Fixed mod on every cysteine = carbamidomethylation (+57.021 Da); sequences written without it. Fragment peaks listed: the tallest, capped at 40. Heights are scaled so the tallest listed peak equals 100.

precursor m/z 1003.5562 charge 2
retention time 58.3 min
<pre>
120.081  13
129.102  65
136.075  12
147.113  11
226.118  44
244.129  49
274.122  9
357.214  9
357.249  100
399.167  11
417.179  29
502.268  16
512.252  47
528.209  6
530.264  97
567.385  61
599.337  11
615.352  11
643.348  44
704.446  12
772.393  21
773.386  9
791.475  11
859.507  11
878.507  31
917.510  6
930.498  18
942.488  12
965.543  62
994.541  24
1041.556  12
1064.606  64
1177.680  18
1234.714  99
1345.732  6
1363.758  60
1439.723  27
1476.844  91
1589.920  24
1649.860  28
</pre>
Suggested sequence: (ac)-MDKILEGLVSSSHPLPLK, 0.99
Molecular formula: C90H152N22O27S
Theoretical neutral mass: 2005.0918 Da
Error: +3.0 ppm
From protein: Ubiquitin carboxyl-terminal hydrolase 38 (USP38, Q8NB14)
Organism: Homo sapiens
Precursor neutral mass: 2005.098 Da
What each peak is:
<pre>
120.081  13 <unassigned>
129.102  65 <y1-H2O>
136.075  12 <unassigned>
147.113  11 <y1>
226.118  44 <unassigned>
244.129  49 <int. DK>
274.122  9 <unassigned>
357.214  9 <int. DKI>
357.249  100 <y3>
399.167  11 <b3-H2O>
417.179  29 <b3>
502.268  16 <a4>
512.252  47 <b4-H2O>
528.209  6 <unassigned>
530.264  97 <b4>
567.385  61 <y5>
599.337  11 <unassigned>
615.352  11 <a5>
643.348  44 <b5>
704.446  12 <y6>
772.393  21 <b6>
773.386  9 <unassigned>
791.475  11 <y7>
859.507  11 <y16++>
878.507  31 <y8>
917.510  6 <unassigned>
930.498  18 <b17++>
942.488  12 <b8>
965.543  62 <y9>
994.541  24 <precursor-H2O++>
1041.556  12 <b9>
1064.606  64 <y10>
1177.680  18 <y11>
1234.714  99 <y12>
1345.732  6 <y13-H2O>
1363.758  60 <y13>
1439.723  27 <b13>
1476.844  91 <y14>
1589.920  24 <y15>
1649.860  28 <b15>
</pre>

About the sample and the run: The sample was sourced from Homo sapiens. Peptides were generated by digestion with trypsin. The peptide ions were fragmented by HCD.